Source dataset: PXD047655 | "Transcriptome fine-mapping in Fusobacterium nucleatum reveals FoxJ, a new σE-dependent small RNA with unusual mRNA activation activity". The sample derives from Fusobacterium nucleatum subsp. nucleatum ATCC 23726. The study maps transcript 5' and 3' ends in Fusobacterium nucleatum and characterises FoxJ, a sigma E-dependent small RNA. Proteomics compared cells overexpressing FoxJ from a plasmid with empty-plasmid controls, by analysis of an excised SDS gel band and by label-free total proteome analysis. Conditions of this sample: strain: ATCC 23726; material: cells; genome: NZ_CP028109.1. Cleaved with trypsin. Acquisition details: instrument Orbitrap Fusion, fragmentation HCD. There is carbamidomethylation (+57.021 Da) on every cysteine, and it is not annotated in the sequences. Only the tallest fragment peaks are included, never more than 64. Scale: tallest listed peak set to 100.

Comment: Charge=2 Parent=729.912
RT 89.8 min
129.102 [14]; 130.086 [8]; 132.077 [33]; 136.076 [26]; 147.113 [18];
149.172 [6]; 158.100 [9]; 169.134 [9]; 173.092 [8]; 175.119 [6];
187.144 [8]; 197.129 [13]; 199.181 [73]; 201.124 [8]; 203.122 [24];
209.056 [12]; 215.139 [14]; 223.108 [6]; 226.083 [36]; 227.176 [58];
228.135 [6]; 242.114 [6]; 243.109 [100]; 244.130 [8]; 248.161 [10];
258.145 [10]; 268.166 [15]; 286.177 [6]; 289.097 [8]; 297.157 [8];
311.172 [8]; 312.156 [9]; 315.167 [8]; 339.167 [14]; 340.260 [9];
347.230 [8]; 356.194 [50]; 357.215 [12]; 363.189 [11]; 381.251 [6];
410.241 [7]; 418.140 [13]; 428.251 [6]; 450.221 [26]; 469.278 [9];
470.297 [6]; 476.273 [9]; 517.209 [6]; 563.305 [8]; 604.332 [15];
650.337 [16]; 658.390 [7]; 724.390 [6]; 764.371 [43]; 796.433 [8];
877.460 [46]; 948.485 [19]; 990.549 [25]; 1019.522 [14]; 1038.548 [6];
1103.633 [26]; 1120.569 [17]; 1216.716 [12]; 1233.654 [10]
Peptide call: NQILILNSLSSEK, possible or NQLLILNSLSSEK, possible
Explained peaks, assuming the first: y1 (147.113), y3 (363.189), y4 (450.221), y5 (563.305), y6 (650.337), y8 (877.460), y9 (990.549), y10 (1103.633), y11 (1216.716), b2 (243.109), b3 (356.194), b4 (469.278), y1-H2O (129.102), y1-NH3 (130.086), y2-H2O (258.145), b2-NH3 (226.083), b3-NH3 (339.167), SL internal (201.124), LN internal (228.135), LNS-H2O internal (297.157), LNS internal (315.167), ILNS internal (428.251)
Probably co-isolated: LIITAAICGAEVTK, charge 2, m/z 730.41; its peaks: b2 (227.176), y2 (248.161), b3 (340.260), y3 (347.230), y4 (476.273), y6 (604.332), y9 (948.485), y10 (1019.522), y11 (1120.569), y12 (1233.654)